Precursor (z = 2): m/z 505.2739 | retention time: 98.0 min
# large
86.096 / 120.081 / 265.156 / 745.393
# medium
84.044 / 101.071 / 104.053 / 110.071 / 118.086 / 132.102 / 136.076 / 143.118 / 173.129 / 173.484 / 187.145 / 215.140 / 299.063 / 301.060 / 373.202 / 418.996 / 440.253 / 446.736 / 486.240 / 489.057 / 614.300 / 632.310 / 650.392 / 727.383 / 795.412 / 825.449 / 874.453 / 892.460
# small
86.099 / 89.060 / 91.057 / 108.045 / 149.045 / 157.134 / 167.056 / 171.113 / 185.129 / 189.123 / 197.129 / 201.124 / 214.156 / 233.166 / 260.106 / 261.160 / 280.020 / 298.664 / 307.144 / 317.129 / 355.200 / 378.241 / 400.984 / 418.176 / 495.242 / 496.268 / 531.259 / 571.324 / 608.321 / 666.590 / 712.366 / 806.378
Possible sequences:
  TLTCVNLFV, confident
Mods: none | Formula: C46H76N10O13S | Theoretical neutral mass: 1008.5314 Da | Error: +1.8 ppm | Intensity explained: 63% | Cleavages seen: 4 of 8 | Source protein: Integrator complex subunit 6-like (INTS6L, Q5JSJ4) | Position in protein: 377-385 | Organism: Homo sapiens | Measured neutral mass: 1008.533 Da | Order not fixed by the main ion series: T1-L2, T3-N6
Explained peaks:
- Imm-L/I, 86.096
- y1, 118.086
- Imm-F, 120.081
- a2, 187.145
- b2-H2O, 197.129
- b2, 215.140
- int. LF-CO, 233.166
- int. LF, 261.160
- y2, 265.156
- int. CVN, 317.129
- y3, 378.241
- int. TCVN, 418.176
- precursor-H2O 2+, 496.268
- b6-H2O, 614.300
- b6, 632.310
- b7-H2O, 727.383
- b7, 745.393
- y7, 795.412
- b8-H2O, 874.453
- b8, 892.460

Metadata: The origin of the sample is Homo sapiens. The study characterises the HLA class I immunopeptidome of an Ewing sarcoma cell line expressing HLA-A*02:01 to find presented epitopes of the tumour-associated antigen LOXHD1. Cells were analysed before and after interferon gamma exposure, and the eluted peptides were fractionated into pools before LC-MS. Prep note: protease digestion skipped. For these measurements the instrument was Orbitrap Fusion and fragmentation was done by HCD.